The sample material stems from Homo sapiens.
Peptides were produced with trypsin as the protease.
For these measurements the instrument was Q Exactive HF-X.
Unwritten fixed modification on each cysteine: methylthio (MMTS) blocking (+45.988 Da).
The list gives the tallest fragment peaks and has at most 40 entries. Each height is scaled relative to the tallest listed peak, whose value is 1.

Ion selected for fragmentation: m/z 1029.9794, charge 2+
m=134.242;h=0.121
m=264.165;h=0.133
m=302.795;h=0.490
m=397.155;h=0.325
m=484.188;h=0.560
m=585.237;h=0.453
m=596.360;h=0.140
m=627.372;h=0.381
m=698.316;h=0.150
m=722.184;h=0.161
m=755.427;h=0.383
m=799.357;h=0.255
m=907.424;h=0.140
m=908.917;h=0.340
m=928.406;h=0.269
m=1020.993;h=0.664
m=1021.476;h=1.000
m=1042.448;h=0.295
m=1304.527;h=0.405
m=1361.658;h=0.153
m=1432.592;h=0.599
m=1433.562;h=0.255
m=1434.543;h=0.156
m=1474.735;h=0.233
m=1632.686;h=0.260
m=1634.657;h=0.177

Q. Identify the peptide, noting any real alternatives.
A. LELASLQCLNETLTSCTK (near certain, 99%)

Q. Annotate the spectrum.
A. p-NH3 2+ = 1021.476, y12 = 1432.592, y4 = 484.188, y5 = 585.237, y11 = 1304.527, b7 = 755.427, b6 = 627.372, y16 2+ = 908.917, y3 = 397.155, y9 = 1042.448, y8 = 928.406, y14 = 1632.686, y7 = 799.357, b13 = 1474.735, b12 = 1361.658, y6 = 698.316

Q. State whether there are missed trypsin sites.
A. Zero missed sites.

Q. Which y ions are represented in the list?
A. y3, y4, y5, y6, y7, y8, y9, y11, y12, y14 and y16.

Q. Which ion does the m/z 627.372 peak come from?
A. The annotation at m/z 627.372 is b6, which stands for the first 6 residues (LELASL), charge 1+.

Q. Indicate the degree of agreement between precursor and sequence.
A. The m/z should be 1029.9826 in theory, so the error is -3.1 ppm.